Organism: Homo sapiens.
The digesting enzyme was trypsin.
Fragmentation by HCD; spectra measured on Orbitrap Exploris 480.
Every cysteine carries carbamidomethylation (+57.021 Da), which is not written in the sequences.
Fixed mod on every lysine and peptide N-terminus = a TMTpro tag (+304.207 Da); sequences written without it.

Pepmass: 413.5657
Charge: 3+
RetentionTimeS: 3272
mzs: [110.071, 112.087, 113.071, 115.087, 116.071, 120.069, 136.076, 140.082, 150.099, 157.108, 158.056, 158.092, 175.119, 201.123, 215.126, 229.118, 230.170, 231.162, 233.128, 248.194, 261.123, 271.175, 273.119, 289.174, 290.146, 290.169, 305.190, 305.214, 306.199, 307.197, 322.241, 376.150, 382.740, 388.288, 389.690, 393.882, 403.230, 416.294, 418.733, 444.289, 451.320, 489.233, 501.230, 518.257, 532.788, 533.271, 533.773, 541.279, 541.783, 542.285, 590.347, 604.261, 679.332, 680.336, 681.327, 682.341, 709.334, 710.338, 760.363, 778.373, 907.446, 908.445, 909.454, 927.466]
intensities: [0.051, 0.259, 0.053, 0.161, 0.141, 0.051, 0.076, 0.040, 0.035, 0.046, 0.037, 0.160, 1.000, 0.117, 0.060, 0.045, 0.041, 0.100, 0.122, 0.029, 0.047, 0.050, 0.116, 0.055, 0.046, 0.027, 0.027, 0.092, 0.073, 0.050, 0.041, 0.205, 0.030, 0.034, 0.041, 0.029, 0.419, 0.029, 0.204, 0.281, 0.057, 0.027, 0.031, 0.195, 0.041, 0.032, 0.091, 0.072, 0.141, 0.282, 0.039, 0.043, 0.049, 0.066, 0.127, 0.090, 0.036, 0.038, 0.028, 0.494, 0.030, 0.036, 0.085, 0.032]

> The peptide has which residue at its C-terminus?
The residue is arginine (R).

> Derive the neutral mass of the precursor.
1237.675 Da, obtained as 3 × (m/z − 1.00728).

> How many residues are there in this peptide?
The peptide is 7 residues long.

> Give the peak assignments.
175.119: y1+
290.146: y2+
403.230: y3+
518.257: y4+
778.373: y6+
389.690: y6++
231.162: b1++
418.733: b4++
532.788: b6++
157.108: y1-H2O+
158.092: y1-NH3+
273.119: y2-NH3+
501.230: y4-NH3+
760.363: y6-H2O+
271.175: b2-NH3++
201.123: int DL-CO
229.118: int DL
233.128: int PY-CO
261.123: int PY
376.150: int PYD
489.233: int PYDL
604.261: int PYDLD
112.087: immonium R-NH3
136.076: immonium Y
305.214: tag ion

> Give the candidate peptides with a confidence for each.
RPYDLDR (secure, 99%)